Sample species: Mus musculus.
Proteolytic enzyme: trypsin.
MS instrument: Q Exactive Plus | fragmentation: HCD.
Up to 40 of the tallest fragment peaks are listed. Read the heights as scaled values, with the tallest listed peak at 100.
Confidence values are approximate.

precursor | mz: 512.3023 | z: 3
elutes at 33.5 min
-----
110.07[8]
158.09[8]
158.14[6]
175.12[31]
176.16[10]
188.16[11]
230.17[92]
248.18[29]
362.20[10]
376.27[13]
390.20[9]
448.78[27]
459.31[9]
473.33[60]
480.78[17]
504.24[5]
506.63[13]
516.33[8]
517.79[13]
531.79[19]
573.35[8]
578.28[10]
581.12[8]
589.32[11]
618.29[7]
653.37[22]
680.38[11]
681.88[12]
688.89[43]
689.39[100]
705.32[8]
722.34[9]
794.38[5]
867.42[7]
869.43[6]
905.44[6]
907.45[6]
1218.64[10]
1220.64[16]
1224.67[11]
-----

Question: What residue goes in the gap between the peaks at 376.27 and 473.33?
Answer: That is a gap of 97.06, so it matches proline (P) (residue mass 97.05).

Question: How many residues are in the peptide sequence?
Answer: 7 residues.

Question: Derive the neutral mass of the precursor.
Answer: Mass (neutral) 1533.885 Da, computed as (m/z − 1.00728) × 3.

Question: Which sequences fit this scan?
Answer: (tmt)-C(cam)NNSK(tmt)PK(tmt)
Chance of being right: 99%

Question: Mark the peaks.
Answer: intact tag 230.17 | y2 473.33 | b5^2+ 531.79 | prec-17^3+ 506.63 | y1 376.27 | a1 362.20 | b1 390.20 | y4^2+ 459.31 | b4 705.32 | y5^2+ 516.33 | y6^2+ 573.35 | b3 618.29 | b2 504.24

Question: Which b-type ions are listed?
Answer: b1, b2, b3, b4 and b5.